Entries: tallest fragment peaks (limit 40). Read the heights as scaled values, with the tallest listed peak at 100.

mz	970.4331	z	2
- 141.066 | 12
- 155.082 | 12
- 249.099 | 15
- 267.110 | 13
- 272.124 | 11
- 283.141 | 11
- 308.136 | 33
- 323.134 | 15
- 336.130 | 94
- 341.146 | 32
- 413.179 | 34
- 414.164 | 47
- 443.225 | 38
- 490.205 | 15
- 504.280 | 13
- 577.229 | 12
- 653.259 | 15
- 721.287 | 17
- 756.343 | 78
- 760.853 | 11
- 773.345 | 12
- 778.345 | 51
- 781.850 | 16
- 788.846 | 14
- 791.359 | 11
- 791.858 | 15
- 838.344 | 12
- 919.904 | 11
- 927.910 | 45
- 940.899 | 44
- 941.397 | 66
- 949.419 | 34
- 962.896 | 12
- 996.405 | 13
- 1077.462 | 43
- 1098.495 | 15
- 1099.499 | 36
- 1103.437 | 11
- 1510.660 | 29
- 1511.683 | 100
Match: EAASAPGSGNPC[Carbamidomethyl]HEASAAQK
Conf.: 80%
Not ruled out: another sequence or form (confidence 20%)
Fragment annotation:
ion	m/z
y5	504.28
y10	1098.50
y15	1510.66
y16(2+)	791.36
b3	272.12
b4-18	341.15
y16(2+) isotope	791.86

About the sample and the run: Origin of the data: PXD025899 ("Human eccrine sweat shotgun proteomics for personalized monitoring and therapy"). Species sampled: Homo sapiens. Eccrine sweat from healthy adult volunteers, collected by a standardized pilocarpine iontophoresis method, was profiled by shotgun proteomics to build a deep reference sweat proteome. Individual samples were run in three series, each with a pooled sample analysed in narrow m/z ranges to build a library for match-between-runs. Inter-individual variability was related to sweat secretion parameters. Sample conditions: run type: pooled QC. Protease for the digest: trypsin. Precursors were fragmented using HCD; instrument: Q Exactive Plus.